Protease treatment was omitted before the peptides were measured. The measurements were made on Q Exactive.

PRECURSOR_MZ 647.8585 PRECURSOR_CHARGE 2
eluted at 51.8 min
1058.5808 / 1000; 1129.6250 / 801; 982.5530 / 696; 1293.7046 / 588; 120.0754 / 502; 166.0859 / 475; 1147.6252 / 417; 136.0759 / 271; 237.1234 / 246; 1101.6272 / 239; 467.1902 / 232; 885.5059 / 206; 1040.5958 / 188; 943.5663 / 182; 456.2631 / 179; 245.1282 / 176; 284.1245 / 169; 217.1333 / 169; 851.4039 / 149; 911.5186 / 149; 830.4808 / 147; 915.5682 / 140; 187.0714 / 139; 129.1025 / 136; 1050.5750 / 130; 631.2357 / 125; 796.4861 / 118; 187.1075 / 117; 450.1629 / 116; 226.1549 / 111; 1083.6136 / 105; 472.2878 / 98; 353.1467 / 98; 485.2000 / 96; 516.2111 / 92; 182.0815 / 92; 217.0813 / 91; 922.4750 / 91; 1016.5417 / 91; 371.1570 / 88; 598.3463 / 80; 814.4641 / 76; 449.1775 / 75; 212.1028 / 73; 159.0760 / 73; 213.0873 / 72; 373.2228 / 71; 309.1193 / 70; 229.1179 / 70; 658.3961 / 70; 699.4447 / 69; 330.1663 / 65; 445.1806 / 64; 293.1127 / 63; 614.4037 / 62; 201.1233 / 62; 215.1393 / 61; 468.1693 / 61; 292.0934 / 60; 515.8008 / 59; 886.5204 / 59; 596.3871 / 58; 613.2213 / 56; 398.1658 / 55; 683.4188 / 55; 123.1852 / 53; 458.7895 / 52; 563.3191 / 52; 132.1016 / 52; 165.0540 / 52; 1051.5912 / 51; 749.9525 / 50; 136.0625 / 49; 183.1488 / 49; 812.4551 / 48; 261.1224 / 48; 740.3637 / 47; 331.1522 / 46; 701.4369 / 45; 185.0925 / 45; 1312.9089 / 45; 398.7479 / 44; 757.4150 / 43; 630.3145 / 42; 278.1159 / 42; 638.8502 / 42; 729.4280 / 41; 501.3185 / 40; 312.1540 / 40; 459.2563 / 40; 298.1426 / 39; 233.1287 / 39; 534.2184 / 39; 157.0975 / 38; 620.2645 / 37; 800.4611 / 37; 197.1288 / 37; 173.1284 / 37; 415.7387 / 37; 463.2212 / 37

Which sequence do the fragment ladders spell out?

The precursor is at m/z 647.8585, its charge is 2+, and its neutral mass is 1293.702 Da.

y ions read from the C-terminal end; the starting point is water plus a proton (19.018):
y1 166.0859: +147.0681 = F
y2 237.1234: +71.0375 = A
y 922.4750: +685.3516 = a gap, left open
y 1050.5750: +128.1000 = K
y 1147.6252: +97.0502 = P
Remaining mass between the last y ion and MH+: 147.08 = F

Starting from a proton (1.007), the b series reads from the N-terminus:
b2 245.1282: +244.1209 = a gap, perhaps F + P, or L/I + M
b3 373.2228: +128.0946 = K
b4 501.3185: +128.0957 = K
b5 614.4037: +113.0852 = L/I
b6 701.4369: +87.0332 = S
b7 830.4808: +129.0439 = E
b8 943.5663: +113.0855 = L/I
b9 1058.5808: +115.0145 = D
b10 1129.6250: +71.0442 = A
Remaining mass between the last b ion and MH+ - H2O: 147.07 = F

The peptide assignment is FPKKISELDAF, for which the calculated mass is 1293.697 Da. Note that the steps do not separate L from I.

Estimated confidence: 99%
Identified fragments: 1058.5808 -> b9; 1129.6250 -> b10; 166.0859 -> y1; 1147.6252 -> y10; 237.1234 -> y2; 1101.6272 -> a10; 1040.5958 -> b9-H2O; 943.5663 -> b8; 245.1282 -> b2; 217.1333 -> a2; 830.4808 -> b7; 915.5682 -> a8; 1050.5750 -> y9; 472.2878 -> b8²⁺; 922.4750 -> y8; 373.2228 -> b3; 330.1663 -> internal ISE; 614.4037 -> b5; 596.3871 -> b5-H2O; 683.4188 -> b6-H2O; 812.4551 -> b7-H2O; 701.4369 -> b6; 638.8502 -> precursor-H2O²⁺; 501.3185 -> b4; 312.1540 -> internal ISE-H2O; 415.7387 -> b7²⁺